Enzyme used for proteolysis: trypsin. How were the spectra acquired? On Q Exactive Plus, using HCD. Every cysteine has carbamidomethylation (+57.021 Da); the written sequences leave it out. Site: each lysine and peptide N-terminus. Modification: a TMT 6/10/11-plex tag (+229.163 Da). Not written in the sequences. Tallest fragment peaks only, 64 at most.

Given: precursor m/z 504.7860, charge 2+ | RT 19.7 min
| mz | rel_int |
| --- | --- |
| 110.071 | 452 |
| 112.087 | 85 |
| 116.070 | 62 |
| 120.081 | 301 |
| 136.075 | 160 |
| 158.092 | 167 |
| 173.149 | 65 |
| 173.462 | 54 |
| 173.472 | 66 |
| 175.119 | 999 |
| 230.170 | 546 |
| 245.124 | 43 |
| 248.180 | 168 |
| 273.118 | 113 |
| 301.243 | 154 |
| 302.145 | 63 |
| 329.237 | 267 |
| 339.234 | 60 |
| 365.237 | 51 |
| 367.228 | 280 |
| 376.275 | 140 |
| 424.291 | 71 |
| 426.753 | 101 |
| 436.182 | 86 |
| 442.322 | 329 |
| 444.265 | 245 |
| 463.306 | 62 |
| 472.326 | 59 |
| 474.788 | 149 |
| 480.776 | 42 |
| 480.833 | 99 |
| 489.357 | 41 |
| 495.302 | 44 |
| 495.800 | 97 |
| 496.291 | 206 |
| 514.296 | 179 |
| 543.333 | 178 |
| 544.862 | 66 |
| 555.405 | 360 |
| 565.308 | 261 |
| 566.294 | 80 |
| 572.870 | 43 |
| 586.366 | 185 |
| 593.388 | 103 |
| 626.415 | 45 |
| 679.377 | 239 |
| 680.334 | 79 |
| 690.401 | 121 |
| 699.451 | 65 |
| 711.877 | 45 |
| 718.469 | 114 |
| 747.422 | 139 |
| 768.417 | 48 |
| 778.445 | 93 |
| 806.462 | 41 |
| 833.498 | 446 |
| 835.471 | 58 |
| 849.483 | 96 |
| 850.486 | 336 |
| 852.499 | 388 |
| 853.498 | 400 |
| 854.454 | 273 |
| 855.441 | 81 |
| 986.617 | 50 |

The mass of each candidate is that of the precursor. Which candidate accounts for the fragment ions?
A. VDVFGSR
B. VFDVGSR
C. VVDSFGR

Chosen: A (VDVFGSR). Matches among the b and y ions: 8 for A, 5 for B and 4 for C.

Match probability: 99%
Peak labels:
175.12: y1
565.31: y5
680.33: y6
329.24: b1
444.27: b2
543.33: b3
690.40: b4
747.42: b5
158.09: y1-NH3
245.12: y2-NH3
302.15: y3-NH3
301.24: a1
112.09: R-NH3 immonium
120.08: F immonium
230.17: cleaved tag